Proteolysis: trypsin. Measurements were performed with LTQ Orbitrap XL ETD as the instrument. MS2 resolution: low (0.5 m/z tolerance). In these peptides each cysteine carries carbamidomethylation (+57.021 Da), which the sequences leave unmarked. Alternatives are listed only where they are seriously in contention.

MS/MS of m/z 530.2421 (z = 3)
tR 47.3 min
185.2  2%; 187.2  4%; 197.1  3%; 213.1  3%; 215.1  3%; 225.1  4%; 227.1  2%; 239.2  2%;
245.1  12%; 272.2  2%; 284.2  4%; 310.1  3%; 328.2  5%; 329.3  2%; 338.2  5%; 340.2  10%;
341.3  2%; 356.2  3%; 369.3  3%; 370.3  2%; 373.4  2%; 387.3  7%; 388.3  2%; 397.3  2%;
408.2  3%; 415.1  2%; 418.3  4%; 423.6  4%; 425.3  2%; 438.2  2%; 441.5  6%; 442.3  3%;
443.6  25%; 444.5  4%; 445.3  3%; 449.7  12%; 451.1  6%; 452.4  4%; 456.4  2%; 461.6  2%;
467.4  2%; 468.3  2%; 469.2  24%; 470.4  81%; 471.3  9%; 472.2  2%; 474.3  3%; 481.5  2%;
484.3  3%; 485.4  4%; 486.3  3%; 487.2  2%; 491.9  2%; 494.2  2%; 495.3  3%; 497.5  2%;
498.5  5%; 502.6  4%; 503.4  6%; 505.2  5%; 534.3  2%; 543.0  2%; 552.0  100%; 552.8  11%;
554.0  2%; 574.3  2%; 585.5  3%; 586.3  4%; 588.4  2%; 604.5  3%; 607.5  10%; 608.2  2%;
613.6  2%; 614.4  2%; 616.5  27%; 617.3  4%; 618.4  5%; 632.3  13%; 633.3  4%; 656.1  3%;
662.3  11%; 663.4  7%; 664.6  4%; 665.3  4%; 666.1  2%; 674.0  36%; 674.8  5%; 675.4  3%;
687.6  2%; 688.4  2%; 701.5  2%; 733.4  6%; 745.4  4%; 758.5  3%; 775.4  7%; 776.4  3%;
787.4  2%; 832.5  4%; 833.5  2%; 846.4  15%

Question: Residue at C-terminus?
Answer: R, that is, arginine.

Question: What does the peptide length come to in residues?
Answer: 12 residues.

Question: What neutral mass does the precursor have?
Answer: 1587.704 Da = 3 × (m/z − 1.00728).

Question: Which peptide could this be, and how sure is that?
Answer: ELDEYGHIYMYR
ID confidence: very high, 99%

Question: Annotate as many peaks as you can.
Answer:
338.2 y2
340.2 b3-H2O
449.7 y10³⁺
469.2 y3
470.4 y7²⁺
552.0 y8²⁺
607.5 y9-H2O²⁺
616.5 y9²⁺
632.3 y4
633.3 y4+i
674.0 y10²⁺
745.4 y5

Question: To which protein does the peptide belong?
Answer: Putative 2-aminoethylphosphonate:pyruvateaminotransferase-likeprotein,putative (TCDM_03985, V5BMH1), residues 71 to 82.

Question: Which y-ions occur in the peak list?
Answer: y2, y3, y4, y5, y7, y8, y9 and y10.

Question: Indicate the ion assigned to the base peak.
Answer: m/z 552.0 is y8²⁺: the last 8 residues (YGHIYMYR), charge 2+.

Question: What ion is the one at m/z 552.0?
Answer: m/z 552.0 corresponds to y8²⁺, i.e. the last 8 residues (YGHIYMYR), charge 2+.